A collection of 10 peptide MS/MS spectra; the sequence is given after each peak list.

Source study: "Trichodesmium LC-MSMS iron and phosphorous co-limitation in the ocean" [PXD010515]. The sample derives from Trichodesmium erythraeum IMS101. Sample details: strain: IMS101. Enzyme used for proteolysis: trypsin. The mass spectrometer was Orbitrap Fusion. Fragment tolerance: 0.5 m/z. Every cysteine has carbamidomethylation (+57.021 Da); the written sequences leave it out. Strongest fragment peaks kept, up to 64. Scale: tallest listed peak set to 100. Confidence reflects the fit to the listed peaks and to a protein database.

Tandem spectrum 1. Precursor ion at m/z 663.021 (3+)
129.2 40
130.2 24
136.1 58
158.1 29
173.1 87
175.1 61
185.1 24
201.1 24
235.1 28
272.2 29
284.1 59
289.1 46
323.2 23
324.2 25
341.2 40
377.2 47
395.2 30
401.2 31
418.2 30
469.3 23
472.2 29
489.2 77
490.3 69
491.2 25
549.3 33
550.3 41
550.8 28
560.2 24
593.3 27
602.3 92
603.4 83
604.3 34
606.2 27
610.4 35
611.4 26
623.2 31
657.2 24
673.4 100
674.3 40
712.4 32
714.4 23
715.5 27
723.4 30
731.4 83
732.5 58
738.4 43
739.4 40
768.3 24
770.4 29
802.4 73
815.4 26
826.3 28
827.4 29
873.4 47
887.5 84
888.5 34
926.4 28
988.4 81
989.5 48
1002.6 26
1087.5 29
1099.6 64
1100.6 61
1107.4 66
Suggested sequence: QGLSTTSVNPDGVQLLTTR
Certainty: 0.99
Share of listed intensity explained: 28%
Measured neutral mass: 1986.041 Da
Order not fixed by the main ion series: Q1-N9, G12-V13
Peak assignments:
- a2 or y1-NH3, 158.1
- y1, 175.1
- y3, 377.2
- b5-H2O, 469.3
- y4-H2O, 472.2
- y4, 490.3
- y4 isotope, 491.2
- y10^2, 550.3
- y5, 603.4
- y5 isotope, 604.3
- y6-NH3, 714.4
- y6, 731.4
- y8, 887.5
- y8 isotope, 888.5
- y9, 1002.6
- y10, 1099.6

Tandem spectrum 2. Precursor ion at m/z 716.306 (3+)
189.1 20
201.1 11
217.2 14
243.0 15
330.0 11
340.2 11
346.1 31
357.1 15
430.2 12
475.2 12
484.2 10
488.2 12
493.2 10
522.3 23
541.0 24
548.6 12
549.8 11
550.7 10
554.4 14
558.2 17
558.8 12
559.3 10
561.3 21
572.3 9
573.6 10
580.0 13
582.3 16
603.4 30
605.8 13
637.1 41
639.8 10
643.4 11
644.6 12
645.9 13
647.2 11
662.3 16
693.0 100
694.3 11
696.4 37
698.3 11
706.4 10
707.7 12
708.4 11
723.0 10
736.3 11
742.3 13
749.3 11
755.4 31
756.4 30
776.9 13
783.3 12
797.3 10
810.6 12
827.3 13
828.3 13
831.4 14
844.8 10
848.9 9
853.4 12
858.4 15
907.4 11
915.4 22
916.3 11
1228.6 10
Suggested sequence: SEELMSQDLQACPNNHHH
Certainty: 0.99
Share of listed intensity explained: 22%
Measured neutral mass: 2145.896 Da
Order not fixed by the main ion series: S1-E2, M5-A11, P13-N15
Peak assignments:
- a2, 189.1
- b2, 217.2
- b3, 346.1
- y3, 430.2
- b5-H2O or b10-H2O^2, 572.3
- y16^3, 644.6
- b12^2, 696.4
- y12^2 or b13-H2O^2, 736.3
- y6, 755.4
- y14^2, 844.8
- y7, 915.4
- y7 isotope, 916.3

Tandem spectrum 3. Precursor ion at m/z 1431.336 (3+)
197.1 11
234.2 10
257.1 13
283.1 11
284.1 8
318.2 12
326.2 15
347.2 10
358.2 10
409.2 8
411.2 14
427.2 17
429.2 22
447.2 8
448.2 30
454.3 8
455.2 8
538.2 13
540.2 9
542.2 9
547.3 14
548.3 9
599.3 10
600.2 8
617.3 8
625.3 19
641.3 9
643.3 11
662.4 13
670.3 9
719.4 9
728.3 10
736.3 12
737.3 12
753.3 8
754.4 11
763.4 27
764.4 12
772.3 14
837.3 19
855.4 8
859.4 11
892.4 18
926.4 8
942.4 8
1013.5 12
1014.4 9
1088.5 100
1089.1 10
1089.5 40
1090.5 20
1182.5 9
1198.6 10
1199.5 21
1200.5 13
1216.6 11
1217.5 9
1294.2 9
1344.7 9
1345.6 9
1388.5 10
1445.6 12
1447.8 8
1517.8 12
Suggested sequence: ATQQPVETSEESTATQQPVETSEESTATQQPVETDVTLSK
Certainty: 0.90
Share of listed intensity explained: 50%
Measured neutral mass: 4290.986 Da
Order not fixed by the main ion series: A1-Q4, P5-V6, E10-T13, A14-A27, P31-V32, S39-K40
Peak assignments:
- y2, 234.2
- b3-H2O, 283.1
- y3, 347.2
- b4-H2O, 411.2
- b4, 429.2
- y4, 448.2
- y5, 547.3
- b6, 625.3
- y6, 662.4
- b7-H2O, 736.3
- b7, 754.4
- y7, 763.4
- y7 isotope, 764.4
- b8-H2O, 837.3
- b8, 855.4
- y8, 892.4
- b9, 942.4
- y10, 1088.5
- b11-H2O, 1182.5
- y11-H2O, 1198.6
- y11, 1216.6
- y11 isotope, 1217.5
- y12, 1344.7
- y12 isotope, 1345.6
- b13, 1388.5
- y13, 1445.6

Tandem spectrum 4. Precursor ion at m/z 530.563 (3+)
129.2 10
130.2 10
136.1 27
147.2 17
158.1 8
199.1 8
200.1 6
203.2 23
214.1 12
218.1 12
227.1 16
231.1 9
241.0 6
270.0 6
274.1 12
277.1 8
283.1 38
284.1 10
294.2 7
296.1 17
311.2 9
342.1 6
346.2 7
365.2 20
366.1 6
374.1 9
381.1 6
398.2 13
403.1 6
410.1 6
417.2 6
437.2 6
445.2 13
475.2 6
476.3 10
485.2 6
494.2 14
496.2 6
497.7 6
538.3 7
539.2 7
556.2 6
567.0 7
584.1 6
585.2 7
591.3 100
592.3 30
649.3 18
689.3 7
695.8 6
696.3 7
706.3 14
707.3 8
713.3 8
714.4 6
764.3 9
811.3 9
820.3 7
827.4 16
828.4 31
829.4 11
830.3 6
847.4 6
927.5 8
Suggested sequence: FYSGEEGNDPEFAK
Certainty: 0.99
Share of listed intensity explained: 47%
Measured neutral mass: 1588.667 Da
Order not fixed by the main ion series: F1-Y2, G4-E5, E6-G7
Peak assignments:
- imm. Y, 136.1
- y1, 147.2
- y2, 218.1
- a2, 283.1
- y5^2, 296.1
- b2, 311.2
- y3, 365.2
- y3 isotope, 366.1
- b3, 398.2
- b4-H2O, 437.2
- y4-H2O, 476.3
- y4, 494.2
- b5, 584.1
- y5, 591.3
- y5 isotope, 592.3
- y6-NH3, 689.3
- y6, 706.3
- y6 isotope, 707.3
- y7, 820.3

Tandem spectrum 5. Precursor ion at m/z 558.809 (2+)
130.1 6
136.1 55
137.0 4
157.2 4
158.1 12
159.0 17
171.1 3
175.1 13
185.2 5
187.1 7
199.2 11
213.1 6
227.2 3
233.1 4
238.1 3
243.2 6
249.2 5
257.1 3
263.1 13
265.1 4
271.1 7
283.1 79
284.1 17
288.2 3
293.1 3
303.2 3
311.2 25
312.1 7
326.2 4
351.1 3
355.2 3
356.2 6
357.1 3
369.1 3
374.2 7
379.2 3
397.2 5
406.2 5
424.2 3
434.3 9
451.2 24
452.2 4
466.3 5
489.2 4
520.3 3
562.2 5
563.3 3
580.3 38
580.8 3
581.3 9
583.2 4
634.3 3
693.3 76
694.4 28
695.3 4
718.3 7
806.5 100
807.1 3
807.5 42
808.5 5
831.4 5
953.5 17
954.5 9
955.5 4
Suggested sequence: YFIIEYIR
Certainty: 0.99
Share of listed intensity explained: 58%
Measured neutral mass: 1115.603 Da
Order not fixed by the main ion series: none
Peak assignments:
- y1-H2O, 157.2
- y1-NH3, 158.1
- y1, 175.1
- a2, 283.1
- y2, 288.2
- b2-H2O, 293.1
- b2, 311.2
- b3-H2O, 406.2
- b3, 424.2
- y3-NH3, 434.3
- y3, 451.2
- y3 isotope, 452.2
- y4-H2O, 562.2
- y4, 580.3
- y5, 693.3
- y5 isotope, 694.4
- y6, 806.5
- y7, 953.5
- y7 isotope, 954.5

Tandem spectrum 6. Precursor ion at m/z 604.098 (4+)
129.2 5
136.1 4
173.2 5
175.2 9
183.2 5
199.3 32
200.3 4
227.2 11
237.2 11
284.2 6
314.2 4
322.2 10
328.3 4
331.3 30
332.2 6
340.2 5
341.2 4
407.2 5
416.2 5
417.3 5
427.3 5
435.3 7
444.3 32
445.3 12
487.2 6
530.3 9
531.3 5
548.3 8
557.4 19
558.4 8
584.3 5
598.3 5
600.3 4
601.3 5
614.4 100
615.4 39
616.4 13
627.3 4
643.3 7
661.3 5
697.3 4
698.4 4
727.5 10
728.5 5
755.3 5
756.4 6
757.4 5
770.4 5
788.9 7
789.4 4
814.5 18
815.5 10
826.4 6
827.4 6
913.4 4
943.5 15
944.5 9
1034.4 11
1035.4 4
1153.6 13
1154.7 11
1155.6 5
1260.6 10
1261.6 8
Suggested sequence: LITYGLLAGDKDPIESIGLIGVR
Certainty: 0.99
Share of listed intensity explained: 69%
Measured neutral mass: 2412.363 Da
Order not fixed by the main ion series: Y4-G5, L7-D12, P13-I14, G21-V22
Peak assignments:
- imm. Y, 136.1
- y1, 175.2
- a2, 199.3
- b2, 227.2
- y3-NH3, 314.2
- b3, 328.3
- y3, 331.3
- y4-NH3, 427.3
- y4, 444.3
- y4 isotope, 445.3
- b5-H2O, 530.3
- b5, 548.3
- y5, 557.4
- y5 isotope, 558.4
- y6, 614.4
- y6 isotope, 615.4
- b6-H2O, 643.3
- b6, 661.3
- y7, 727.5
- y7 isotope, 728.5
- y8, 814.5
- y8 isotope, 815.5
- b8-H2O, 827.4
- y9, 943.5
- y9 isotope, 944.5
- y11, 1153.6
- y11 isotope, 1154.7
- b12, 1260.6
- b12 isotope, 1261.6

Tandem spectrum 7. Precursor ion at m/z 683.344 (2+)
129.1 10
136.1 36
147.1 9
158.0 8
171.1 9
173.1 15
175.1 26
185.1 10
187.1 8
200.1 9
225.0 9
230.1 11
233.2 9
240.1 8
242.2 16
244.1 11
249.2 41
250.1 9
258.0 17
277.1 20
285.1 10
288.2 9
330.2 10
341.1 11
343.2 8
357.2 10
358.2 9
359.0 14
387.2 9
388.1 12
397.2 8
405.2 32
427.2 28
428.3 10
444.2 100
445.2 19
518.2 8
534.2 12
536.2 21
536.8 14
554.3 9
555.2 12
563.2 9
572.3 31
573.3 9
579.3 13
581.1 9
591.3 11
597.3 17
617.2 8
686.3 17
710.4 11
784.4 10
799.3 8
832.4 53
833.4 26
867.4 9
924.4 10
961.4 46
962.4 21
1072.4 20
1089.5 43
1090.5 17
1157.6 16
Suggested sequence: YLQEFLQPGDR
Certainty: 0.99
Share of listed intensity explained: 56%
Measured neutral mass: 1364.673 Da
Order not fixed by the main ion series: Y1-L2, P8-D10
Peak assignments:
- y1-NH3, 158.0
- y1, 175.1
- a2, 249.2
- b2, 277.1
- y3-NH3, 330.2
- y6^2, 343.2
- b3-H2O, 387.2
- b3-NH3, 388.1
- b3, 405.2
- y4-NH3, 427.2
- y4-NH3 isotope, 428.3
- y4, 444.2
- y4 isotope, 445.2
- b4, 534.2
- y5-H2O, 554.3
- y5-NH3, 555.2
- y5, 572.3
- y5 isotope, 573.3
- y7, 832.4
- y7 isotope, 833.4
- y8, 961.4
- y8 isotope, 962.4
- y9, 1089.5
- y9 isotope, 1090.5

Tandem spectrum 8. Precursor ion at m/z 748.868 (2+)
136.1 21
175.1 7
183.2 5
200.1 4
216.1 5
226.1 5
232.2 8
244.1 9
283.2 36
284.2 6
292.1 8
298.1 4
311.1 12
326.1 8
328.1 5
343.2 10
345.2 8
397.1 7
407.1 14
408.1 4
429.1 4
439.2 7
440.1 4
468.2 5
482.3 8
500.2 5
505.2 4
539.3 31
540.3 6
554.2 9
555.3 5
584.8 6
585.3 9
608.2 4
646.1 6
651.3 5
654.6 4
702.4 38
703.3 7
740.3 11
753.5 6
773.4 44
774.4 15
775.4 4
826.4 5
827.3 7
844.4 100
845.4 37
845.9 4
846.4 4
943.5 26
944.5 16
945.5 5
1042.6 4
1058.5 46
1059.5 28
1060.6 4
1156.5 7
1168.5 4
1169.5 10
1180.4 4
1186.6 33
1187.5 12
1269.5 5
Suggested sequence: FYQDVAAYGHLGR
Certainty: 0.99
Share of listed intensity explained: 74%
Measured neutral mass: 1495.721 Da
Order not fixed by the main ion series: F1-Y2
Peak assignments:
- imm. Y, 136.1
- y1, 175.1
- y2, 232.2
- a2, 283.2
- b2, 311.1
- y3-NH3, 328.1
- y3, 345.2
- b3, 439.2
- y4, 482.3
- y5, 539.3
- y5 isotope, 540.3
- b4, 554.2
- y6, 702.4
- y6 isotope, 703.3
- y7, 773.4
- y7 isotope, 774.4
- y8-H2O, 826.4
- y8-NH3, 827.3
- y8, 844.4
- y8 isotope, 845.4
- y9, 943.5
- y9 isotope, 944.5
- y10, 1058.5
- y10 isotope, 1059.5
- y11-H2O, 1168.5
- y11-NH3, 1169.5
- y11, 1186.6
- y11 isotope, 1187.5

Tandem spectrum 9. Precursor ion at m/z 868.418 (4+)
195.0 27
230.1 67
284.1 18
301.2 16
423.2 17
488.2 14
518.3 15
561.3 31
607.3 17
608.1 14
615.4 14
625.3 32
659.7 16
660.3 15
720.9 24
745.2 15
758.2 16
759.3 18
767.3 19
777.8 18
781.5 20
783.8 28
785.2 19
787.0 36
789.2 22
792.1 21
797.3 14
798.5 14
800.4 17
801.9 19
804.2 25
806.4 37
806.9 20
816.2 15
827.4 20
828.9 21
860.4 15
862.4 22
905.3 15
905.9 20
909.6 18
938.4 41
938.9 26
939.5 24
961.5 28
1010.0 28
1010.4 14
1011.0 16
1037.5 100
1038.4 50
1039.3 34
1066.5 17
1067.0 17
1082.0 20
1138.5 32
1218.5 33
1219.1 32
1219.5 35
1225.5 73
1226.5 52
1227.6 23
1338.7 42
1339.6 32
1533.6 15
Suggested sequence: TQATDSGFVQPYKGDPFVGHLSTPISDSDFTR
Certainty: 0.90
Share of listed intensity explained: 40%
Measured neutral mass: 3469.643 Da
Order not fixed by the main ion series: T1-Q2, T4-Q10, P11-D15, P16-H20, P24-I25, S26-D27, S28-D29, F30-R32
Peak assignments:
- b2, 230.1
- b3-NH3, 284.1
- b3, 301.2
- y3, 423.2
- y5-H2O, 607.3
- y5, 625.3
- y7, 827.4
- y17^2, 938.4
- y9, 1037.5
- y9 isotope, 1038.4
- b20^2, 1067.0
- y10, 1138.5
- y22^2, 1218.5
- y11, 1225.5
- y11 isotope, 1226.5
- y12, 1338.7
- y12 isotope, 1339.6

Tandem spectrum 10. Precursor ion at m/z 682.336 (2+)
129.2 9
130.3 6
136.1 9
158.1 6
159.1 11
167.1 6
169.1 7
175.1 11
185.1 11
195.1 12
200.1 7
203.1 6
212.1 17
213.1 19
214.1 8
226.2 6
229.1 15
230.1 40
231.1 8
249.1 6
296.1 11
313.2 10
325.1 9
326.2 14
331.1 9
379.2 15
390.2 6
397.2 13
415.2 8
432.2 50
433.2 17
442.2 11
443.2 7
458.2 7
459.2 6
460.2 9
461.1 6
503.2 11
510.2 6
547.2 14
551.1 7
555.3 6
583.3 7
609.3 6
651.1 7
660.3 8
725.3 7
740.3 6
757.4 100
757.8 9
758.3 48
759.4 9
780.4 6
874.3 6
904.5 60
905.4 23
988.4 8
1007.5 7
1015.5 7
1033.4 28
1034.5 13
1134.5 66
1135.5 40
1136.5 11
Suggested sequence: TQTEFPIDWAR
Certainty: 0.99
Share of listed intensity explained: 64%
Measured neutral mass: 1362.657 Da
Order not fixed by the main ion series: T1-Q2, W9-A10
Peak assignments:
- y1-NH3, 158.1
- imm. W, 159.1
- y1, 175.1
- b2-H2O, 212.1
- b2-NH3, 213.1
- y2-NH3, 229.1
- b2, 230.1
- b3-H2O, 313.2
- b3, 331.1
- y6^2, 379.2
- y3-NH3, 415.2
- y3, 432.2
- y3 isotope, 433.2
- b4-H2O, 442.2
- b4, 460.2
- y4, 547.2
- y5, 660.3
- y6-NH3, 740.3
- y6, 757.4
- y7, 904.5
- y7 isotope, 905.4
- y8-H2O, 1015.5
- y8, 1033.4
- y8 isotope, 1034.5
- y9, 1134.5
- y9 isotope, 1135.5